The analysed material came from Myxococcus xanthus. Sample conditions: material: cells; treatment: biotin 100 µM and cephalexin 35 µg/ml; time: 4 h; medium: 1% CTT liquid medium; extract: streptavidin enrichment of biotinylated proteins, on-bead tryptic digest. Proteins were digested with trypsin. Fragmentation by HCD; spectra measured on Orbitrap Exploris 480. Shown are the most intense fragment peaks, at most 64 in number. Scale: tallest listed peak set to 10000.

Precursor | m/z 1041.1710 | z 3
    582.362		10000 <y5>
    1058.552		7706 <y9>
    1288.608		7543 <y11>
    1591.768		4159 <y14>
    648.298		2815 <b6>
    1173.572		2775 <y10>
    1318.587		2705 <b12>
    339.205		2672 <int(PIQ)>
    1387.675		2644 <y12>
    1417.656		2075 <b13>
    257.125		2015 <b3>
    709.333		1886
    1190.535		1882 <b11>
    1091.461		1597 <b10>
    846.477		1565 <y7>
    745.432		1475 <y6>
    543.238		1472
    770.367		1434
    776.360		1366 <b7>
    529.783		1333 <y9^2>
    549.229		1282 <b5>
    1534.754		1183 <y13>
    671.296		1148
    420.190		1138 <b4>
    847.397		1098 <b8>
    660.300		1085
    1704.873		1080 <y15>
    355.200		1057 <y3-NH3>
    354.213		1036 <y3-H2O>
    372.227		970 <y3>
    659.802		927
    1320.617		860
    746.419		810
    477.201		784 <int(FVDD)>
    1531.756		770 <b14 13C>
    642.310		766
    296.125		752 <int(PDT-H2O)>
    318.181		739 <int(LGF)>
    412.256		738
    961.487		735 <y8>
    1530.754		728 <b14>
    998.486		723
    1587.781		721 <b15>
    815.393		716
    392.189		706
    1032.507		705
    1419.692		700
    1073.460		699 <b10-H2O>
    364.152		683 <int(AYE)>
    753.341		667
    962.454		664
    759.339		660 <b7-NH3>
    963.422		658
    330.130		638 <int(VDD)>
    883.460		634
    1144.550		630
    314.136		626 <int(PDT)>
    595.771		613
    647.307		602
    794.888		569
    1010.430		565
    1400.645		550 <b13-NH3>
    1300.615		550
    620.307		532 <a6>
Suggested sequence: GQAYEVQADEVQVLGFVDDPDTYPIQPK
How sure: 0.99
Modified residues: none
Precursor error: -0.5 ppm
Bond coverage: 21 of 27
Residues the ladder does not order: G1-A3, D9-E10, P24-I25, Q26-K28